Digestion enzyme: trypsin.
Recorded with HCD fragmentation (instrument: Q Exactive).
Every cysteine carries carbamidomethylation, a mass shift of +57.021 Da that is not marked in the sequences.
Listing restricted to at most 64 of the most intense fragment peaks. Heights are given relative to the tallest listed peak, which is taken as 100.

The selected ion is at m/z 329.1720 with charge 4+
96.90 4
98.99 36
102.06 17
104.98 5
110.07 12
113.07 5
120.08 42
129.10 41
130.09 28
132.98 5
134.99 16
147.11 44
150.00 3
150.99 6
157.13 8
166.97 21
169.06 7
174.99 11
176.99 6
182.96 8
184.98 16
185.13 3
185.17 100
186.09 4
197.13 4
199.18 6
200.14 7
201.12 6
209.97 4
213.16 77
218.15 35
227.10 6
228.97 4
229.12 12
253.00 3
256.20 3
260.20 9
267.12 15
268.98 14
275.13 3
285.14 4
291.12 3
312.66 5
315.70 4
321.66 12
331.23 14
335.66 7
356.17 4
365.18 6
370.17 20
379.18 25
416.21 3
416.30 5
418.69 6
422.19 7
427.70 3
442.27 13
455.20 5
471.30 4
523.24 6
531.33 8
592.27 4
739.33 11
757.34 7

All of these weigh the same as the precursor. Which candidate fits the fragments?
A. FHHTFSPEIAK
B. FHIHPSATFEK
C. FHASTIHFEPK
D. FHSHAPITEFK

Option A.

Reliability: firm
Assigned peaks: immonium E = 102.06, immonium H = 110.07, immonium F = 120.08, y1-H2O = 129.10, y1-NH3 = 130.09, y1 = 147.11, y2-H2O = 200.14, y2-NH3 = 201.12, y2 = 218.15, b2 = 285.14, y3 = 331.23, b5 2+ = 335.66, b6-H2O 2+ = 370.17, b6 2+ = 379.18, b7-H2O 2+ = 418.69, b3 = 422.19, b7 2+ = 427.70, y4-H2O = 442.27, b4 = 523.24, b6-H2O = 739.33, b6 = 757.34